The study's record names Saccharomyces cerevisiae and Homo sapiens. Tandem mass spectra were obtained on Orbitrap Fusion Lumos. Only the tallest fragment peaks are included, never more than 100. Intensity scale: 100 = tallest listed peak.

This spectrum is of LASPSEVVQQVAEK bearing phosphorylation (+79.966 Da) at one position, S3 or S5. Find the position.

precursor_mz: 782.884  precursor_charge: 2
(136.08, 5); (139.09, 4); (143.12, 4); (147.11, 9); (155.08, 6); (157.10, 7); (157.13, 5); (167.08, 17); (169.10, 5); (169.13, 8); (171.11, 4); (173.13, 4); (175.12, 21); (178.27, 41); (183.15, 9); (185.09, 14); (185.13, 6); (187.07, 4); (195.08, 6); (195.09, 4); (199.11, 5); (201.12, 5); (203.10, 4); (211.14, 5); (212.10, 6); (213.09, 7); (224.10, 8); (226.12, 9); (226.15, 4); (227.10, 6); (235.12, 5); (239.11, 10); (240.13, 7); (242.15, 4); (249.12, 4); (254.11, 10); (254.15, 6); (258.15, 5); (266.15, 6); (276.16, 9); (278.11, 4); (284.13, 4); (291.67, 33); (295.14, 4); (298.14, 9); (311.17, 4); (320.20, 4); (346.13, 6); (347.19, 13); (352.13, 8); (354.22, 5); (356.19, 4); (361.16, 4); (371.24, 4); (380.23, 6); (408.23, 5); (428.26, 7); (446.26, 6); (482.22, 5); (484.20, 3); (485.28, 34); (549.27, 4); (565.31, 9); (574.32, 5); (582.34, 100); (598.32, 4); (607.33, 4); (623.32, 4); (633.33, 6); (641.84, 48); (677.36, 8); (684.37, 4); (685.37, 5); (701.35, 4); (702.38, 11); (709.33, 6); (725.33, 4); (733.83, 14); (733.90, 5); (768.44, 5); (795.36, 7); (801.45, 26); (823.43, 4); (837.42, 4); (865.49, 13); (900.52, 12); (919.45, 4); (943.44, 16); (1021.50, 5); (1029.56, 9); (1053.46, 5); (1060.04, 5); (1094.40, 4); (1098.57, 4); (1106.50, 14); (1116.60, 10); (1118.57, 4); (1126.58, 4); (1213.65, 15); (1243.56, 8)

S3, not S5, is consistent with b3 at 352.13, y10 at 1116.60 and y11 at 1213.65. It is on S3, making the peptide LAS(ph)PSEVVQQVAEK.

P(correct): 99%
Explained peaks: {"147.11": "y1", "157.13": "a2", "185.13": "b2", "254.15": "b3-H3PO4", "258.15": "y2-H2O", "276.16": "y2", "347.19": "y3", "352.13": "b3", "356.19": "VQQ internal", "446.26": "y4", "574.32": "y5", "598.32": "y11-H2O²⁺", "607.33": "y11²⁺", "641.84": "y12-H3PO4²⁺", "677.36": "y13-H3PO4²⁺", "684.37": "y6-H2O", "702.38": "y6", "733.90": "precursor-H3PO4²⁺", "801.45": "y7", "900.52": "y8", "1029.56": "y9", "1116.60": "y10", "1213.65": "y11"}